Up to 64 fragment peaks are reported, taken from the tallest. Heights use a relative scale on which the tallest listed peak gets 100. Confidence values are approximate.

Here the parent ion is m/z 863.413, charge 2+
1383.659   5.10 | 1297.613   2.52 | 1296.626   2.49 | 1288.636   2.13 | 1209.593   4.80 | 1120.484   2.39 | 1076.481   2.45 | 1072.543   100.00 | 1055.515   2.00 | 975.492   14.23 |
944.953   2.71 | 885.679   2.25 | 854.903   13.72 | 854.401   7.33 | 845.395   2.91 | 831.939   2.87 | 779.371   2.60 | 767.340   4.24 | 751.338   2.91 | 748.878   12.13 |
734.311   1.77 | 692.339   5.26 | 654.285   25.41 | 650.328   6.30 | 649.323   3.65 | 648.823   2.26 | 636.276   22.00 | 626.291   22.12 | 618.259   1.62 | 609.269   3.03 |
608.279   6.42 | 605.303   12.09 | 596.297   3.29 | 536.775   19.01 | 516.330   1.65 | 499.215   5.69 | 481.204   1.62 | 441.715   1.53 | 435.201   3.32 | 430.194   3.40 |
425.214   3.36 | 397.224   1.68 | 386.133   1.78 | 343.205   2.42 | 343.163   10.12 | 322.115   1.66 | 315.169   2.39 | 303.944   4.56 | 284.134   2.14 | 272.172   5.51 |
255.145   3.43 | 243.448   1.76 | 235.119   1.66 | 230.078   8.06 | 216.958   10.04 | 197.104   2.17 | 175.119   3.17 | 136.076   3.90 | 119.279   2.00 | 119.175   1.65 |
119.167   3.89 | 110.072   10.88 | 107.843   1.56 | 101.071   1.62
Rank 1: NDISSHPPVEGSYAPR, probability 99%
Chemical formula: C74H112N22O26
Calculated mass: 1724.8118 Da
Explained intensity: 82%
Cleavages seen: 11 of 15
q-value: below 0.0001
Source protein: Staphylococcal nuclease domain-containing protein 1 (Snd1, Q78PY7)
Residues: 716-731
Organism: Mus musculus
Identified fragments: 175.119: y1, 272.172: y2, 343.205: y3, 650.328: y6, 779.371: y7, 975.492: y9, 1072.543: y10, 536.775: y10++, 1209.593: y11, 605.303: y11++, 1296.626: y12, 648.823: y12++, 1383.659: y13, 692.339: y13++, 748.878: y14++, 230.078: b2, 343.163: b3, 430.194: b4, 654.285: b6, 751.338: b7, 255.145: y2-NH3, 1055.515: y10-NH3, 596.297: y11-H2O++, 499.215: b5-H2O, 636.276: b6-H2O, 734.311: b7-NH3, 767.340: b15-H2O++, 315.169: a3, 626.291: a6, 854.401: prec-H2O++, 854.903: prec-NH3++, 235.119: internal HP, 425.214: internal ISSH, 110.072: immonium H, 136.076: immonium Y

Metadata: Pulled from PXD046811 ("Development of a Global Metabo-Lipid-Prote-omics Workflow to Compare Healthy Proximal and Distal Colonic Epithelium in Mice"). Sampled organism(s): Mus musculus. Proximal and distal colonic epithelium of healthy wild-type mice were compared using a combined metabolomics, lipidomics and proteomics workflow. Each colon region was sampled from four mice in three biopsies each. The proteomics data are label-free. Experimental condition: genotype: wild type; health: healthy. Digest: trypsin. MS/MS on Q Exactive HF-X, fragmentation by HCD.